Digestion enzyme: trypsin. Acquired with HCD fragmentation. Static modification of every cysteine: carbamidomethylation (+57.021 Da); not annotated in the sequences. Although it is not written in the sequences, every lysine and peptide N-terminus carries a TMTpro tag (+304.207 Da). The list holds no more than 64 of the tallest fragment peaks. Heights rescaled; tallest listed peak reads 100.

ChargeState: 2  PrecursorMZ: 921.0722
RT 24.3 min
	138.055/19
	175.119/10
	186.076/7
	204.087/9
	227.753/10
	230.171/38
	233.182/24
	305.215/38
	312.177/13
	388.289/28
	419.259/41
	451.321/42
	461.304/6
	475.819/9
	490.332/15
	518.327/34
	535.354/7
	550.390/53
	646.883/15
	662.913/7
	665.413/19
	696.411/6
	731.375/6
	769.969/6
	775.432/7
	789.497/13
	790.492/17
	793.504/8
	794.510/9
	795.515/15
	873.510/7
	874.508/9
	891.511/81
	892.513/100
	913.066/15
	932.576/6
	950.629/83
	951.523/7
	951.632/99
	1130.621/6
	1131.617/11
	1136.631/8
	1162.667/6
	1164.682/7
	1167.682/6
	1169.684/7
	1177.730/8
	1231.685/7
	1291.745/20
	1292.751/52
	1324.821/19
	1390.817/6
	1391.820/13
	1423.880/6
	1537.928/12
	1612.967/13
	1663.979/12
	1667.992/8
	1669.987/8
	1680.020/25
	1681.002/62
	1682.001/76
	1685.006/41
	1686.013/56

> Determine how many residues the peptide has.
8 residues.

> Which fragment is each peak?
451.321 is y1, 550.390 is y2, 665.413 is y3, 891.511 is y5, 419.259 is b1, 518.327 is b2, 950.629 is b3, 1291.745 is b6, 1390.817 is b7, 873.510 is y5-H2O, 490.332 is a2, 305.215 is intact tag, 951.632 is b3 iso1

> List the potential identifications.
NVKPEDVK
Posterior probability: 99%
Other contenders: -

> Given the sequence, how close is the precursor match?
The calculated value is m/z 921.0693, and the resulting error is +3.2 ppm.